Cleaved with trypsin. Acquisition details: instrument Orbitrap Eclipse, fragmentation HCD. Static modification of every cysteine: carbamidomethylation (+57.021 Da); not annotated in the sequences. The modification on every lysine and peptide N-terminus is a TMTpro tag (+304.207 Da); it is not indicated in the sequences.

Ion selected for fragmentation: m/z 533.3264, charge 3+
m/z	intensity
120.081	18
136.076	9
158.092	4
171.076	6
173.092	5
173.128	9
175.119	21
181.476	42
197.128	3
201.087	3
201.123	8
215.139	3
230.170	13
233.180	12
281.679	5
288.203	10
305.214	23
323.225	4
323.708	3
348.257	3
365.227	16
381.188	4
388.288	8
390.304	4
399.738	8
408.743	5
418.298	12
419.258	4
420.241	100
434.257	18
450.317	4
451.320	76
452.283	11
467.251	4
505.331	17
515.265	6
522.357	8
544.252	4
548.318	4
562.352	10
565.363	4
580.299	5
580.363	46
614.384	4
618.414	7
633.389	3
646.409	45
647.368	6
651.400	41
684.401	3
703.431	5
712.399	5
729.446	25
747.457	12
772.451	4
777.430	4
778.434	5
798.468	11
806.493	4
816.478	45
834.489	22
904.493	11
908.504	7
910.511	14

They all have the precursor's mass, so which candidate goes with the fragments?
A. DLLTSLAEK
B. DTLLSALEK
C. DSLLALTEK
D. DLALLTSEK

A, that is, DLLTSLAEK. Matched ions (b and y): 7 for A, 5 for B, 3 for C and 3 for D.

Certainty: very high
Labelled peaks:
- internal AE-CO, 173.092
- internal SL-CO, 173.128
- internal LT-H2O, 197.128
- internal AE, 201.087
- internal SL, 201.123
- internal LT, 215.139
- y_2-H2O^2, 281.679
- tag ion, 305.214
- b_1, 420.241
- y_1, 451.320
- a_2, 505.331
- y_2-H2O, 562.352
- y_2, 580.363
- a_3, 618.414
- y_3-H2O, 633.389
- b_3, 646.409
- y_3, 651.400
- b_4-H2O, 729.446
- b_4, 747.457
- a_5, 806.493
- b_5-H2O, 816.478
- b_5, 834.489